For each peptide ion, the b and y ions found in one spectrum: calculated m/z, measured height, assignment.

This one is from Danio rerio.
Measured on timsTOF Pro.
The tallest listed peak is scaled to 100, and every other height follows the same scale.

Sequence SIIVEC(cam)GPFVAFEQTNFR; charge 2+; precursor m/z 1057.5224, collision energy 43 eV
201.1234 29 b2
314.2074 100 b3
322.1874 45 y2
413.2758 39 b4
436.2303 18 y3
537.2780 19 y4
542.3184 58 b5
665.3365 8 y5
702.3491 33 b6
759.3705 38 b7
794.3792 48 y6
856.4233 6 b8
941.4476 19 y7
1003.4918 21 b9
1012.4847 17 y8
1102.5602 31 b10
1111.5531 10 y9
1173.5973 40 b11
1355.6743 12 y11

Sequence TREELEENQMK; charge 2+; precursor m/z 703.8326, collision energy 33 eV
278.1533 71 y2
387.1987 15 b3
406.2119 39 y3
516.2413 44 b4
520.2548 21 y4
629.3253 44 b5
649.2974 100 y5
758.3679 90 b6
778.3400 42 y6
887.4105 18 b7
891.4241 15 y7
1001.4534 31 b8
1129.5120 42 b9
1149.5093 60 y9
1260.5525 73 b10

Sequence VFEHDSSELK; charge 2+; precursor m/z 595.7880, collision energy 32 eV
247.1441 26 b2
260.1969 22 y2
376.1867 16 b3
389.2395 48 y3
476.2715 14 y4
513.2456 21 b4
563.3035 67 y5
628.2725 45 b5
678.3304 64 y6
715.3046 35 b6
802.3366 7 b7
815.3893 100 y7
931.3792 45 b8
944.4319 55 y8
1044.4633 20 b9
1091.5004 21 y9

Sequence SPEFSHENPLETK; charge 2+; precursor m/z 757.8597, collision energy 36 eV
248.1605 67 y2
314.1347 24 b3
377.2031 41 y3
461.2031 100 b4
548.2351 17 b5
587.3399 19 y5
685.2940 21 b6
701.3828 62 y6
814.3366 68 b7
830.4254 62 y7
928.3795 81 b8
967.4843 62 y8
1054.5164 17 y9